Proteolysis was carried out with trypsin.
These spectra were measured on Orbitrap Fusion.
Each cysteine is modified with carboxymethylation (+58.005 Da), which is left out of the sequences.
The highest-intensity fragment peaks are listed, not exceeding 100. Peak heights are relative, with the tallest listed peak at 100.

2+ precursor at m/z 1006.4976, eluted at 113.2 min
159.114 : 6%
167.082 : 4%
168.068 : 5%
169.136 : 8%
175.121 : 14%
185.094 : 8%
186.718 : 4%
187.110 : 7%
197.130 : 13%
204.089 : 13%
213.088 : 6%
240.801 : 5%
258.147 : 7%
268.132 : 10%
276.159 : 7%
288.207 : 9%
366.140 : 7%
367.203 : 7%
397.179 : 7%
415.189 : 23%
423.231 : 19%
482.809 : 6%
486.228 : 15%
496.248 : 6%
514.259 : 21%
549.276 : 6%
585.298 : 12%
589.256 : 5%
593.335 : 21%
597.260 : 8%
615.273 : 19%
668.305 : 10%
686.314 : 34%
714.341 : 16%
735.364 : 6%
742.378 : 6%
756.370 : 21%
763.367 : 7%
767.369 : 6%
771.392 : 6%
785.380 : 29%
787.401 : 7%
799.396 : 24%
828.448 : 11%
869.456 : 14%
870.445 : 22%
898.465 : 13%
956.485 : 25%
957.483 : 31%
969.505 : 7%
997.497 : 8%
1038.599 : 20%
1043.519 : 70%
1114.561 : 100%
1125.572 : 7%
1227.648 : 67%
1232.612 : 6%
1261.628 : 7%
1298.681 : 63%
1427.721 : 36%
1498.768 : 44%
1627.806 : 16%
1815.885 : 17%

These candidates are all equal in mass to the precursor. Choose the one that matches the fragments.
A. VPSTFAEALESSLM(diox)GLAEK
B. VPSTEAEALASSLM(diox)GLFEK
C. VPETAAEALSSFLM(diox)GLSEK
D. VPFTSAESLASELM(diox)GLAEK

B fits best.

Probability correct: 0.90
Matched peaks: 1114.561 is y10, 1043.519 is y9, 1227.648 is y11, 1298.681 is y12, 1498.768 is y14, 1427.721 is y13, 785.380 is b8, 956.485 is y8, 415.189 is int(PSTE), 514.259 is b5, 593.335 is y5, 756.370 is y6, 423.231 is y3, 615.273 is int(PSTEAE), 1815.885 is y17, 714.341 is b7, 1627.806 is y15, 486.228 is int(PSTEA), 869.456 is y7, 197.130 is b2, 898.465 is b9, 585.298 is b6, 169.136 is a2, 997.497 is precursor-H2O^2+, 185.094 is int(PS), 367.203 is b4-H2O, 258.147 is y2-H2O, 969.505 is b10, 276.159 is y2, 1125.572 is b12-H2O, 767.369 is b8-H2O, 496.248 is b5-H2O, 549.276 is y10-NH3^2+